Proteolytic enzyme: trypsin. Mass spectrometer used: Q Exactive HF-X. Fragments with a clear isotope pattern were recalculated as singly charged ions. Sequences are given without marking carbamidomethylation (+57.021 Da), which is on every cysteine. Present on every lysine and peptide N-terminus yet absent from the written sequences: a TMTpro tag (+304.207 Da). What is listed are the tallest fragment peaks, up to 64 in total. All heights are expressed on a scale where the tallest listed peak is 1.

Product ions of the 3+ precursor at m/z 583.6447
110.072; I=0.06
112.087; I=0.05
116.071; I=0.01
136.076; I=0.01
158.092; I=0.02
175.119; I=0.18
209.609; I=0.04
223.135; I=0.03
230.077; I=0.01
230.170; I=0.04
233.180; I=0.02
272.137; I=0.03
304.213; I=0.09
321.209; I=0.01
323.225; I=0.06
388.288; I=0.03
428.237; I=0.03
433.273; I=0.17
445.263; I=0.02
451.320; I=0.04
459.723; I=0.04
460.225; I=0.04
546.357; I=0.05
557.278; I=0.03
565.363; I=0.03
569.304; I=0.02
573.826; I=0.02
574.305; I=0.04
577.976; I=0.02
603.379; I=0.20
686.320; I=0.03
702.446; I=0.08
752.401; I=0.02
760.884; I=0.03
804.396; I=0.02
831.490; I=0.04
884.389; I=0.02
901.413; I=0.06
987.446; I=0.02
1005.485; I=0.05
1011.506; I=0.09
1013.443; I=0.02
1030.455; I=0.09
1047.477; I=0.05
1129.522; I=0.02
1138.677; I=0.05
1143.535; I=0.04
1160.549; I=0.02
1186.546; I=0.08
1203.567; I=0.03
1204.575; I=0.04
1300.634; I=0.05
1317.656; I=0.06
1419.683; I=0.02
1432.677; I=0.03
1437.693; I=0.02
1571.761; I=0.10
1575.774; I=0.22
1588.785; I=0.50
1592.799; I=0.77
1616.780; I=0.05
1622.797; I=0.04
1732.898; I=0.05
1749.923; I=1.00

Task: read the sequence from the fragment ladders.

With m/z 583.6447 and charge 3+, the precursor has a neutral mass of 1747.912 Da.

y fragments, read from the C-terminus, starting with one water and one proton (19.018):
y1 175.119: +156.101 = R
y3 445.263: +270.144 = a gap that could be N + R
y4 574.305: +129.042 = E
y6 804.396: +230.091 = a gap that could be E + T, or M + V
y8 1047.477: +243.081 = a gap that could be D + Q, or E + N, or G + W
y ion 1203.567: +156.090 = a gap that could be R, or G + V
Last y ion to MH+: 545.35 = a gap that could be L/I + Q, after taking off the terminal +304.21

The b ions, taken from the N-terminus, build up from a proton (1.007):
b1 433.273: +432.266 = Q with the terminal +304.21
b2 546.357: +113.084 = L/I
b3 603.379: +57.022 = G
b4 702.446: +99.067 = V
b5 831.490: +129.044 = E

b 831.490 plus y 804.396 differs from the neutral mass plus two protons by 114.04 = N

Putting the steps together: QLGVEN{230.091}E{270.144}R. This is not a full sequence. I and L are not distinguished.

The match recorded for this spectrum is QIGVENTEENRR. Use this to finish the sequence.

TE accounts for the 230.091 gap (calc. 230.090).
NR accounts for the 270.144 gap (calc. 270.144).
Calculated mass 1747.914 Da; observed 1747.912 Da.

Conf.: high
Fragment assignments: 603.38 (b3) | 175.12 (y1) | 433.27 (b1) | 1030.46 (y8-NH3) | 1186.55 (y10-NH3) | 702.45 (b4) | 901.41 (y7-NH3) | 1047.48 (y8) | 546.36 (b2) | 112.09 (imm R-NH3) | 574.31 (y4) | 460.23 (y7^2 M+1) | 459.72 (y7^2) | 831.49 (b5) | 223.14 (y3^2) | 557.28 (y4-NH3) | 1203.57 (y10) | 686.32 (y5-NH3) | 428.24 (y3-NH3) | 445.26 (y3) | 1129.52 (y9-NH3) | 158.09 (y1-NH3) | 804.40 (y6)